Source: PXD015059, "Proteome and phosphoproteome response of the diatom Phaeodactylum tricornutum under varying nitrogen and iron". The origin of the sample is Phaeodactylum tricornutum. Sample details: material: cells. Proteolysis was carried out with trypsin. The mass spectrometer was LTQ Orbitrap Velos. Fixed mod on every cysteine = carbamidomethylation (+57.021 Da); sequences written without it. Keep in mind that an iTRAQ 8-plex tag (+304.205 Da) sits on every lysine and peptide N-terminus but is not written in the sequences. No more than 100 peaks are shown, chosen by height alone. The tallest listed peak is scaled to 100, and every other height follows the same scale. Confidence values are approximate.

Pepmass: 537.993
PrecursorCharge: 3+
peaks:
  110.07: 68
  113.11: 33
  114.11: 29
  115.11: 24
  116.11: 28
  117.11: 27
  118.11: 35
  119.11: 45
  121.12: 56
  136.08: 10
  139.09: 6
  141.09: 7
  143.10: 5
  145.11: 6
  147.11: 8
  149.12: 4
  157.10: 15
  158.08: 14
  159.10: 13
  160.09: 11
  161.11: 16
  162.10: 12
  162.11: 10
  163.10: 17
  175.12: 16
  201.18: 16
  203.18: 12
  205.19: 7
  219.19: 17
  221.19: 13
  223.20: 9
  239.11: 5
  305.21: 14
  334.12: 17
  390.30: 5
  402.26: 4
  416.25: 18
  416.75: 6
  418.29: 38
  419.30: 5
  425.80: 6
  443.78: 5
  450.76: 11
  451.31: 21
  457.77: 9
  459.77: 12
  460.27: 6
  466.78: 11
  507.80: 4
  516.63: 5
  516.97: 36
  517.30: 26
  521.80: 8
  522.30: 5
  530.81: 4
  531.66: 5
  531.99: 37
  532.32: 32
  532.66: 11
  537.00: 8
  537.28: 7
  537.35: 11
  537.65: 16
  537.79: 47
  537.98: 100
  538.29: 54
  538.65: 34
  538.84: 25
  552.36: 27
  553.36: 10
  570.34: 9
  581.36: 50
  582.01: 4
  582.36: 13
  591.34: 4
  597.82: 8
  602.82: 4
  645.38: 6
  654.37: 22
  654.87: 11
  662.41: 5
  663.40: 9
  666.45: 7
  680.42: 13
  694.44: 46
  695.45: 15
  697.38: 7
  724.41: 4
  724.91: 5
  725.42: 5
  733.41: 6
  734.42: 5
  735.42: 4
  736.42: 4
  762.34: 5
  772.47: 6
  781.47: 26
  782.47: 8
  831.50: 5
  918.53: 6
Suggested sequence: IYIHTQTK [99%]
Modifications: only the fixed ones
Calculated monoisotopic mass: 1610.9606 Da
Matched intensity: 53%
Bond coverage: 7 of 7
Precursor neutral mass: 1610.957 Da
Stretches of unproven order: none
Ion assignments:
ion	m/z
y1 +K	451.31
y2 +T	552.36
y3 +Q	680.42
y4 +T	781.47
y5 +H	918.53
y5^2	459.77
b1 +I	418.29
b2 +Y	581.36
b3 +I	694.44
b4 +H	831.50
b4^2	416.25
b5^2 +T	466.78
b6^2 +Q	530.81
y3-H2O	662.41
y3-NH3	663.40
y5-H2O^2	450.76
y6-NH3^2	507.80
b5-H2O^2	457.77
b6-H2O^2	521.80
a1	390.30
a3	666.45
parent-H2O^3	531.99
HT internal	239.11
imm H	110.07
imm Y	136.08
tag ion	305.21
reporter ion	113.11
reporter ion	114.11
reporter ion	115.11
reporter ion	116.11
reporter ion	117.11
reporter ion	118.11
reporter ion	119.11
reporter ion	121.12
b4^2 isotope	416.75
b1 isotope	419.30
y5^2 isotope	460.27
b6-H2O^2 isotope	522.30
parent-H2O^3 isotope	532.32
parent-H2O^3 2nd isotope	532.66
y2 isotope	553.36
b2 isotope	582.36
b3 isotope	695.45
y4 isotope	782.47